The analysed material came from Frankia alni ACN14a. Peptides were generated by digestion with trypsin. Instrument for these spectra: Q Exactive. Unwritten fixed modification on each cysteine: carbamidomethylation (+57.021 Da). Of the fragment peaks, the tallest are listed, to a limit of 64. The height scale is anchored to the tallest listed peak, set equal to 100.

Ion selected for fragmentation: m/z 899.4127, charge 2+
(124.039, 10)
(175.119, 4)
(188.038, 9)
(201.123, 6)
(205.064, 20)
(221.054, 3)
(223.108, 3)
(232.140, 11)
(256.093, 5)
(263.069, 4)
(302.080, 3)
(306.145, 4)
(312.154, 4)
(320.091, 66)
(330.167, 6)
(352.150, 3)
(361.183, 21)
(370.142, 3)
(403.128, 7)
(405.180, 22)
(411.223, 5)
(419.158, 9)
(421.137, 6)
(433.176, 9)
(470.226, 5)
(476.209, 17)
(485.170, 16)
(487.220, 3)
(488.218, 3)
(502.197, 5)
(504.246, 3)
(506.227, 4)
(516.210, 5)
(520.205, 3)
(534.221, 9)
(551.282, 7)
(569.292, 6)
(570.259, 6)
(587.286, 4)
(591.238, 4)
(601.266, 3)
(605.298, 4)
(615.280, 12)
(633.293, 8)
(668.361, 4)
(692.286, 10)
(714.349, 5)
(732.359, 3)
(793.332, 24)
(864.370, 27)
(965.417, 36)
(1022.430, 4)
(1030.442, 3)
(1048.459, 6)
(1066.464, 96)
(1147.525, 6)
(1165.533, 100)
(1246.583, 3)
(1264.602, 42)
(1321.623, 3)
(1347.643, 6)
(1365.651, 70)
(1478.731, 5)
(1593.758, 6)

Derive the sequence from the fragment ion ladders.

The uncharged mass of the precursor at m/z 899.4127 (2+) is 1796.811 Da.

y series, read from the C-terminus, beginning at water plus a proton (19.018):
y1 175.119: +156.101 = R
y2 232.140: +57.021 = G
y3 361.183: +129.043 = E
y4 476.209: +115.026 = D
y5 591.238: +115.029 = D
y6 692.286: +101.048 = T
y7 793.332: +101.046 = T
y8 864.370: +71.038 = A
y9 965.417: +101.047 = T
y10 1066.464: +101.047 = T
y11 1165.533: +99.069 = V
y12 1264.602: +99.069 = V
y13 1365.651: +101.049 = T
y14 1478.731: +113.080 = L/I
y15 1593.758: +115.027 = D
From the final y ion to the full peptide (MH+): 204.06 = a gap consistent with G + M(+15.99)

b ladder as read from the N-terminus, with a proton (1.007) as the base:
b2 205.064: +204.057 = a gap consistent with G + M(+15.99)
b3 320.091: +115.027 = D
b4 433.176: +113.085 = L/I
b5 534.221: +101.045 = T
b6 633.293: +99.072 = V
b7 732.359: +99.066 = V

What the steps support is [gap 204.057]DLTVVTTATTDDEGR; they leave the rest open. I and L are not distinguished.

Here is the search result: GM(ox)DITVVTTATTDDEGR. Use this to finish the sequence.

- GM(ox): calculated 204.057, observed 204.057
Its calculated mass is 1796.810 Da, and the precursor gives 1796.811.

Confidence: 0.99
Fragment ions: 175.119 -> y1, 201.123 -> internal TV, 205.064 -> b2, 232.140 -> y2, 256.093 -> b3-CH4SO, 263.069 -> internal M(ox)D, 302.080 -> b3-H2O, 312.154 -> internal DIT-H2O, 320.091 -> b3, 330.167 -> internal DIT, 361.183 -> y3, 405.180 -> a4, 433.176 -> b4, 470.226 -> b5-CH4SO, 476.209 -> y4, 506.227 -> a5, 516.210 -> b5-H2O, 534.221 -> b5, 569.292 -> b6-CH4SO, 591.238 -> y5, 605.298 -> a6, 615.280 -> b6-H2O, 633.293 -> b6, 668.361 -> b7-CH4SO, 692.286 -> y6, 714.349 -> b7-H2O, 732.359 -> b7, 793.332 -> y7, 864.370 -> y8, 965.417 -> y9, 1048.459 -> y10-H2O, 1066.464 -> y10, 1147.525 -> y11-H2O, 1165.533 -> y11, 1246.583 -> y12-H2O, 1264.602 -> y12, 1347.643 -> y13-H2O, 1365.651 -> y13, 1478.731 -> y14, 1593.758 -> y15